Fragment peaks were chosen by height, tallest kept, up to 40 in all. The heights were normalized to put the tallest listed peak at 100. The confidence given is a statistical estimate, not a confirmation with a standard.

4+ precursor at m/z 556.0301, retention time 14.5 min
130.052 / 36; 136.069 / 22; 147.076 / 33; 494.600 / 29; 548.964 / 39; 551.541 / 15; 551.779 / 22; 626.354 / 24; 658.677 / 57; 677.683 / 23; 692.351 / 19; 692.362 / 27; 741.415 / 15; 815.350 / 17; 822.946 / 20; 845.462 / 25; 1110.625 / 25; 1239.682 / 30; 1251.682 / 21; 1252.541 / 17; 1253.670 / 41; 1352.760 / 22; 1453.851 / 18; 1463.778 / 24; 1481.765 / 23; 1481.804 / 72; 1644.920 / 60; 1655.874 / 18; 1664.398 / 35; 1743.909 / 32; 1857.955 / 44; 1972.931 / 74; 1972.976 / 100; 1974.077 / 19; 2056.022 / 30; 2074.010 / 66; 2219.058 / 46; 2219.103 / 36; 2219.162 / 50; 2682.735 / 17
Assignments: y1 at 147.076, b11 at 1253.670, b12 at 1352.760, b13 at 1481.804, b13^2 at 741.415, b13^3 at 494.600, b14^2 at 822.946, b14^3 at 548.964, b15 at 1743.909, b17^3 at 658.677, b18^3 at 692.351, y1-NH3 at 130.052, b13-H2O at 1463.778, parent-NH3^4 at 551.779
Peptide candidates:
#1 RPGRGEPRYIAVEYVDDTQ	90%
Molecular formula: C96H149N29O32
Intensity explained: 34%
Bond coverage: 7 of 18
Protein: HLA class I histocompatibility antigen, alpha chain F (HLA-F, P30511)
Position in protein: 35-53
Protein's organism: Homo sapiens
Measured neutral mass: 2220.091 Da

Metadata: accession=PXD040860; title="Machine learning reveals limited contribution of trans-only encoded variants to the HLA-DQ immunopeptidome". Material from Homo sapiens was analysed. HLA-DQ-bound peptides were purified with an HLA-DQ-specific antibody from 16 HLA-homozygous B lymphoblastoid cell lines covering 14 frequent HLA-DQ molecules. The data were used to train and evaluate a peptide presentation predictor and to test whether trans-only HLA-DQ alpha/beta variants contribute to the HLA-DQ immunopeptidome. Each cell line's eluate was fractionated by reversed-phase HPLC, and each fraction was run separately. Conditions of this sample: run type: fraction series; strain: IHW09052; material: HLA-homozygous B lymphoblastoid cells; medium: RPMI with 15% fetal bovine serum and sodium pyruvate; extract: HLA-DQ-bound peptides (SPVL3 antibody affinity eluate); fraction: RP-HPLC fraction 21. No enzymatic digestion preceded the measurement of these peptides. Run on TripleTOF 5600.